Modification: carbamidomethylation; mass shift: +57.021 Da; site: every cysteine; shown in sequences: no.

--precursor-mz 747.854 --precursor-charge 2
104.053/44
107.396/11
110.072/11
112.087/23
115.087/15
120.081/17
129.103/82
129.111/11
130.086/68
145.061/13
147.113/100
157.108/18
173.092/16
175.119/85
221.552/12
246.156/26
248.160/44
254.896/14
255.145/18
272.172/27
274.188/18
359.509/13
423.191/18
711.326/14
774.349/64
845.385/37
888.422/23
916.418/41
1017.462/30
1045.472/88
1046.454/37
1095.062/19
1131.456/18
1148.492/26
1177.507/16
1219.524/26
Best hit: RIMEEDAAEMATK
ID confidence: almost certain, 99%
Modified residues: none
Chemical formula: C60H103N17O23S2
Theoretical neutral mass: 1493.6854 Da
Bond coverage: 6 of 12
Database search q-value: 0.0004
Protein's organism: Chlamydomonas reinhardtii
Peak assignments:
147.113 y1
248.160 y2
774.349 b6
845.385 b7
423.191 b7(2+)
916.418 b8
1045.472 b9
129.103 y1-18
130.086 y1-17
888.422 a8
1017.462 a9
173.092 int. AT
104.053 immonium M
112.087 immonium R-17

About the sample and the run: The sample originates from Chlamydomonas reinhardtii. Experimental condition: strain: M32; genotype: wild type; material: isolated cilia. Enzyme: trypsin. Instrument and fragmentation method: Q Exactive HF, HCD.